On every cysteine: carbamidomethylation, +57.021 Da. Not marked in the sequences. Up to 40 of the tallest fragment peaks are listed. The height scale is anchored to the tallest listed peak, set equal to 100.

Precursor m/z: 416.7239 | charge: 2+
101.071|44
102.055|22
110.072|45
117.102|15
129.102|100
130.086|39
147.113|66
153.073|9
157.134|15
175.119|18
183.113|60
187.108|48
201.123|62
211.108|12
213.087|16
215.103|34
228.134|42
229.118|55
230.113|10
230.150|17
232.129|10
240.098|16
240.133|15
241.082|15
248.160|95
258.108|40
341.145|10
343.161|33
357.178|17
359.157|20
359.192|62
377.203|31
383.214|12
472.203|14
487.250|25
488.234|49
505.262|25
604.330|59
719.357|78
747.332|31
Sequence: LDVQETK
Confidence in the match: firm, 99%
Formula: C35H61N9O14 | Precursor error: -0.7 ppm | Share of listed intensity explained: 81% | Cleavages seen: 6 of 6 | Protein: S100 calcium binding protein A7 like 2 (S100a7l2, D3Z9U8) | Residues: 30-36 | Residues the ladder does not order: none
Labelled peaks:
Q immonium: 101.071
E immonium: 102.055
y1-H2O: 129.102
y1-NH3: 130.086
y1: 147.113
internal DV-CO: 187.108
a2: 201.123
b2-H2O: 211.108
internal DV: 215.103
internal VQ: 228.134
b2: 229.118
internal QE-CO: 230.113
y2-H2O: 230.150
internal QE-H2O: 240.098
y2: 248.160
internal QE: 258.108
internal QET-H2O: 341.145
internal DVQ: 343.161
internal VQE: 357.178
internal QET: 359.157
y3-H2O: 359.192
y3: 377.203
internal DVQE: 472.203
y4-H2O: 487.250
y4-NH3: 488.234
y4: 505.262
y5: 604.330
y6: 719.357

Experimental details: Taxon: Rattus norvegicus. Conditions of this sample: method: nanoLC-MS/MS, data-dependent acquisition, label-free. Protease used: trypsin.